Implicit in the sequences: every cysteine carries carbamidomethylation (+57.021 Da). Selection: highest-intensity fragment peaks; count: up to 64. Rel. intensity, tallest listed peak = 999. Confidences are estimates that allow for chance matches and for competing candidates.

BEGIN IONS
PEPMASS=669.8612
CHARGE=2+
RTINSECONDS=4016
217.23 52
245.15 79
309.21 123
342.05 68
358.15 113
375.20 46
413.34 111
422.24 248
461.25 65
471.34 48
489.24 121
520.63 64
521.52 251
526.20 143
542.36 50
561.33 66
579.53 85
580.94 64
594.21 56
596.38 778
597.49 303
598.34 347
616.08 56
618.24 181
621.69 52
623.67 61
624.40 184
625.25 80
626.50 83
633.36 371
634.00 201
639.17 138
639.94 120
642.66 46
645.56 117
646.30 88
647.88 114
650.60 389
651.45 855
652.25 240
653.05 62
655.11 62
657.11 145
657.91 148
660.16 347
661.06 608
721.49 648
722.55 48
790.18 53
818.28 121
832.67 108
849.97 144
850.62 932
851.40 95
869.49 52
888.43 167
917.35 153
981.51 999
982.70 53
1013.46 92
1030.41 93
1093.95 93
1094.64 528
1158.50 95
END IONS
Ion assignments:
* 309.21 = y2 +QR[+6.0201]
* 422.24 = y3 +L
* 521.52 = y4 +V
* 650.60 = y5 +E
* 721.49 = y6 +A
* 850.62 = y7 +E
* 981.51 = y8 +M
* 1094.64 = y9 +L
* 596.38 = y10 2+ +P
* 245.15 = b2 +FP
* 358.15 = b3 +L
* 489.24 = b4 +M
* 618.24 = b5 +E
* 818.28 = b7 +AE
* 917.35 = b8 +V
* 1030.41 = b9 +L
* 1158.50 = b10 +Q
* 471.34 = b4-H2O
* 217.23 = a2
* 461.25 = a4
* 661.06 = precursor-H2O 2+
* 722.55 = y6 isotope
* 982.70 = y8 isotope
Putative peptide: FPLMEAEVLQR[+6.0201]
Reliability: almost certain
PTMs: a heavy SILAC label on R11
Elemental formula: C54[13C]6H97N15O17S
Precursor mass error: -2.3 ppm
Share of listed intensity explained: 54%
Bond coverage: 10 of 10
Protein's organism: Mus musculus
Neutral mass: 1337.708 Da

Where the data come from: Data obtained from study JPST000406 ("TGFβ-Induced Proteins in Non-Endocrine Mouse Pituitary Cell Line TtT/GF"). This one is from Mus musculus. Conditions of this sample: strain: TtT/GF; material: cultured cells; silac mix: vehicle (light) and SB431542 TGFβ receptor I inhibitor (heavy); fraction: fraction 4. The proteins were cleaved with trypsin. The peptides were measured on LTQ Orbitrap. MS2 resolution: low (0.5 m/z tolerance).